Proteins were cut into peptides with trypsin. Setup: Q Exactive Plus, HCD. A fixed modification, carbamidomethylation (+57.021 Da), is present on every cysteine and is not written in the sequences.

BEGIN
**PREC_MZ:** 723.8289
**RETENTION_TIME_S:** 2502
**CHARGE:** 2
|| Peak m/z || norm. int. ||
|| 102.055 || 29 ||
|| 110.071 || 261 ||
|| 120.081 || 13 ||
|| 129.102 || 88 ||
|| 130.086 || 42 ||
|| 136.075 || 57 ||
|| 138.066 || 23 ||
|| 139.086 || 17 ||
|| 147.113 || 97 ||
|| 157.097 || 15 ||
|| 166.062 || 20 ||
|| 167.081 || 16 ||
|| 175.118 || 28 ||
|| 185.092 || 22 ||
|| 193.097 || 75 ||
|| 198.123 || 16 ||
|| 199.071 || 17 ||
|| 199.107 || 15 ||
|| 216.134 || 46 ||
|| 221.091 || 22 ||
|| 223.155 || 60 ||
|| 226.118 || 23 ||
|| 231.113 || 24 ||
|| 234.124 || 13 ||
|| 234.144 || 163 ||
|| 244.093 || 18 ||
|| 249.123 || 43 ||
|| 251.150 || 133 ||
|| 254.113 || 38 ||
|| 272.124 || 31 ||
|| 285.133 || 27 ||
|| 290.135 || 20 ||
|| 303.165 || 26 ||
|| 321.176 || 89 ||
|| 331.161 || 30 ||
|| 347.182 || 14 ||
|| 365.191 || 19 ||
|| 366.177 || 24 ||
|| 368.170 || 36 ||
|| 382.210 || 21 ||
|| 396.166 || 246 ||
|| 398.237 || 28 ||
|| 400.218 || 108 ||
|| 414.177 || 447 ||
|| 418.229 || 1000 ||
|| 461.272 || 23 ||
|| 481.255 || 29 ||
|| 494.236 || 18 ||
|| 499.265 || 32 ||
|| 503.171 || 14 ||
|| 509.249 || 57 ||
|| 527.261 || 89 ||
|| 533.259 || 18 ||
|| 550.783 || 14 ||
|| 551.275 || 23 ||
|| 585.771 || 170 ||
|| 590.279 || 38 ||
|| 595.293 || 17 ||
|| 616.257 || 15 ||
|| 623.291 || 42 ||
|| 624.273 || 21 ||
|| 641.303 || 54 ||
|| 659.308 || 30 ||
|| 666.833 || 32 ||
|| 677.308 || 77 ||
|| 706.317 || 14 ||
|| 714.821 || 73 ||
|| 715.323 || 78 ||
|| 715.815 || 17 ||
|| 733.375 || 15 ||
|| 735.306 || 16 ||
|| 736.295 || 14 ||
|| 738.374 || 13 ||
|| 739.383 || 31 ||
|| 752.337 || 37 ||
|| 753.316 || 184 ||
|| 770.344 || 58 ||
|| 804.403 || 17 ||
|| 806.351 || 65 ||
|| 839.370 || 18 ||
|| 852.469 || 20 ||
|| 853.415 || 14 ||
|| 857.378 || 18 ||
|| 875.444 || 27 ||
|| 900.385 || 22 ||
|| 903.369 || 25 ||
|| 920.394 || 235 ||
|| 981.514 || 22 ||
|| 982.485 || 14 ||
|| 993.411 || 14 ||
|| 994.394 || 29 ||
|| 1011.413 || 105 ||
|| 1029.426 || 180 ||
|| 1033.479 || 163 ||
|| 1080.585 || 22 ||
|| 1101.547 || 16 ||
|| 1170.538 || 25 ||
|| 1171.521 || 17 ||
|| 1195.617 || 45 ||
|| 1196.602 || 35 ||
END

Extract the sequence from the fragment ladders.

The precursor, m/z 723.8289 with charge state 2+, has neutral mass 1445.643 Da.

y series, read from the C-terminus, beginning at water plus a proton (19.018):
y1 147.113: +128.095 = K
y2 234.144: +87.031 = S
y3 321.176: +87.032 = S
y4 418.229: +97.053 = P
y5 533.259: +115.030 = D
y6 590.279: +57.020 = G
y7 677.308: +87.029 = S
y8 806.351: +129.043 = E
y9 920.394: +114.043 = N
y10 1033.479: +113.085 = L/I
y11 1170.538: +137.059 = H
Gap between the last y ion and the whole peptide (MH+): 276.11 = possibly E + F

b series | from N-terminus | start H+ (1.007):
b ion 414.177: +413.170 = a gap, not read here
b ion 527.261: +113.084 = L/I
b ion 641.303: +114.042 = N
b ion 770.344: +129.041 = E
b ion 857.378: +87.034 = S
b ion 1029.426: +172.048 = possibly D + G

Result: [276.11]HLNESGDPSSK, incomplete where a mass is shown. Mass does not tell L from I, so L stands for either.

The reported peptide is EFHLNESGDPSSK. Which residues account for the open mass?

- EF: calculated 276.111, observed 276.11
Whole peptide: calculated 1445.642 Da, measured 1445.643.

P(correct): 0.99
Peaks accounted for:
147.11	y1
234.14	y2
321.18	y3
418.23	y4
533.26	y5
590.28	y6
677.31	y7
806.35	y8
920.39	y9
1033.48	y10
1170.54	y11
585.77	y11++
659.31	y12++
414.18	b3
527.26	b4
641.30	b5
770.34	b6
857.38	b7
1029.43	b9
129.10	y1-H2O
130.09	y1-NH3
216.13	y2-H2O
303.17	y3-H2O
400.22	y4-H2O
903.37	y9-NH3
396.17	b3-H2O
509.25	b4-H2O
623.29	b5-H2O
624.27	b5-NH3
752.34	b6-H2O
753.32	b6-NH3
839.37	b7-H2O
1011.41	b9-H2O
102.06	a1
249.12	a2
499.27	a4
714.82	prec-H2O++
157.10	internal-PS-CO
167.08	internal-PS-H2O
185.09	internal-PS
223.16	internal-HL-CO
244.09	internal-NE
251.15	internal-HL
254.11	internal-PSS-H2O
272.12	internal-PSS
285.13	internal-FH
365.19	internal-HLN
494.24	internal-HLNE
110.07	immonium H
120.08	immonium F
715.32	prec-H2O++ 13C